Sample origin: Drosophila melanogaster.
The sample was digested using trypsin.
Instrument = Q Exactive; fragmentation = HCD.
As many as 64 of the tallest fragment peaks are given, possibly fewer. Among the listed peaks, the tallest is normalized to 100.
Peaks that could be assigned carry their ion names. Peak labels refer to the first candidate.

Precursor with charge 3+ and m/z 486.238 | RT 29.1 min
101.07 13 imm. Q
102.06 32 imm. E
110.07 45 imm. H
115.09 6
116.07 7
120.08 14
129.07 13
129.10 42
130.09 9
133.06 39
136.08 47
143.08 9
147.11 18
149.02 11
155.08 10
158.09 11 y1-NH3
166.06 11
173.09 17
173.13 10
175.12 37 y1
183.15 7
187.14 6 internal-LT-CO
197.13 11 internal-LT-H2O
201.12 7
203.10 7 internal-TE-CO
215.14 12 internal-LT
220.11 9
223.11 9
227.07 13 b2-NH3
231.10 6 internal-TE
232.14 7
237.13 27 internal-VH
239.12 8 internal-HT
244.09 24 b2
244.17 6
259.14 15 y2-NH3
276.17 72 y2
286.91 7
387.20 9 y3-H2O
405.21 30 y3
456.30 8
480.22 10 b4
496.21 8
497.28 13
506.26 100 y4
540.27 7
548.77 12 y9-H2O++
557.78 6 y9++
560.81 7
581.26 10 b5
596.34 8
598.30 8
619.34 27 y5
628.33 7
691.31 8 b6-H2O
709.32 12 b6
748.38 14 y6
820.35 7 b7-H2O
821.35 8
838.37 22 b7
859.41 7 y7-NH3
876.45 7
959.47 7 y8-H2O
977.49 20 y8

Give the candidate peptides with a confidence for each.
1. DQVHTQELTETR (0.99)

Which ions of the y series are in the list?
y1, y2, y3, y4, y5, y6, y8 and y9.

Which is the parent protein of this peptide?
Lamin-C (LamC, Q03427), residues 223 to 234.

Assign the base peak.
The peak at m/z 506.26 is y4: the last 4 residues (TETR), charge 1+.

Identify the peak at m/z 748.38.
Peak at m/z 748.38, assigned y6: the last 6 residues (ELTETR), charge 1+.